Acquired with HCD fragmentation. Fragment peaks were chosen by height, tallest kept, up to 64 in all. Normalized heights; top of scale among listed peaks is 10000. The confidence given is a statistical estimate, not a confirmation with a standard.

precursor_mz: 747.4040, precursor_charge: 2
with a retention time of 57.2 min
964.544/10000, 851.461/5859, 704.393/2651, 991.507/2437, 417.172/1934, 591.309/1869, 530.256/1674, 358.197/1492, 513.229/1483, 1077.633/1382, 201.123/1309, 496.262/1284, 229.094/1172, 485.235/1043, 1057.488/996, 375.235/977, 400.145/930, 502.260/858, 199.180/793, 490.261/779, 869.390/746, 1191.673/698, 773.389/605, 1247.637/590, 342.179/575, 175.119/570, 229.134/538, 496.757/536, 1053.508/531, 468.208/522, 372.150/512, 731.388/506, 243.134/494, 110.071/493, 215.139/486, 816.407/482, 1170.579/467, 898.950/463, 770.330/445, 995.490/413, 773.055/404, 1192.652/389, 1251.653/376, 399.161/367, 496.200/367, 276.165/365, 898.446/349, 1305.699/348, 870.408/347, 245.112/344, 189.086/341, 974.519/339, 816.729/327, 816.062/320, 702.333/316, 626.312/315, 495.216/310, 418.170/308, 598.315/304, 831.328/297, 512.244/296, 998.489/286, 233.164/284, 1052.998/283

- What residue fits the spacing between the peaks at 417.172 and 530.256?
  The residue matching the gap of 113.084 is leucine or isoleucine (L/I), residue mass 113.084.

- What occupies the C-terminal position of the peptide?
  Arginine, R.

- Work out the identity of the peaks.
  175.119: y1 | 276.165: y2 | 375.235: y3 | 490.261: y4 | 591.309: y5 | 704.393: y6 | 851.461: y7 | 964.544: y8 | 1077.633: y9 | 1191.673: y10 | 189.086: b2 | 417.172: b4 | 530.256: b5 | 399.161: b4-H2O | 400.145: b4-NH3 | 512.244: b5-H2O | 513.229: b5-NH3 | 626.312: b6-NH3 | 773.389: b7-NH3 | 502.260: a5 | 201.123: internal-VT | 215.139: internal-LT | 229.094: internal-NN | 342.179: internal-NNI

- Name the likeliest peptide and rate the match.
  STNNILFLTDVTR (near certain)

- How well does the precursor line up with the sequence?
  theoretical_mz=747.4016; error=+3.3 ppm.

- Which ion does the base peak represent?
  m/z 964.544 is due to y8, that is, the last 8 residues (LFLTDVTR), charge 1+.

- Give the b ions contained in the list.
  b2, b4 and b5.